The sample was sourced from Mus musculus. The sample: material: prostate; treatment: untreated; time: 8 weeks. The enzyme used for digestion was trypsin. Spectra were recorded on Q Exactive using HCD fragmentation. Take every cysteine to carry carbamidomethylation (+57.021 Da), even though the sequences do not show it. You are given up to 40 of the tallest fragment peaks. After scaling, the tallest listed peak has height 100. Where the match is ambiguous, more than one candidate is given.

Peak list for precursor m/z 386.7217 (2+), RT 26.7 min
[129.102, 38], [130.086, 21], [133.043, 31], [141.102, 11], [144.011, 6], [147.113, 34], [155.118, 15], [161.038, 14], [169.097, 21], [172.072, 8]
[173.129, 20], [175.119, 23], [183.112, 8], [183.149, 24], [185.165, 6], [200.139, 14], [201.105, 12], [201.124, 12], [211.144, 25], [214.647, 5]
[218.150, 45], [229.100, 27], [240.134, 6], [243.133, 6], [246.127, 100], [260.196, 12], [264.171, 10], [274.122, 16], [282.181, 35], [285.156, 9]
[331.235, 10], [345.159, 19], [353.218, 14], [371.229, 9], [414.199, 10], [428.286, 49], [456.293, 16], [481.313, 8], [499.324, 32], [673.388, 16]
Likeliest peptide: CLAPLAK [very high]
PTMs: only the fixed ones
Elemental formula: C34H61N9O9S
Error: -3.2 ppm
Cleavages seen: 5 of 6
Measured neutral mass: 771.429 Da
Termini: one end was not made by the enzyme
Order taken from the database: C1-L2
Assigned peaks: 129.10 is y1-H2O; 130.09 is y1-NH3; 133.04 is a1; 141.10 is internal AP-CO; 147.11 is y1; 169.10 is internal AP; 183.15 is internal PL-CO; 200.14 is y2-H2O; 201.12 is y2-NH3; 211.14 is internal PL; 214.65 is y4++; 218.15 is y2; 246.13 is a2; 274.12 is b2; 282.18 is internal LAP; 331.24 is y3; 345.16 is b3; 353.22 is internal APLA; 428.29 is y4; 499.32 is y5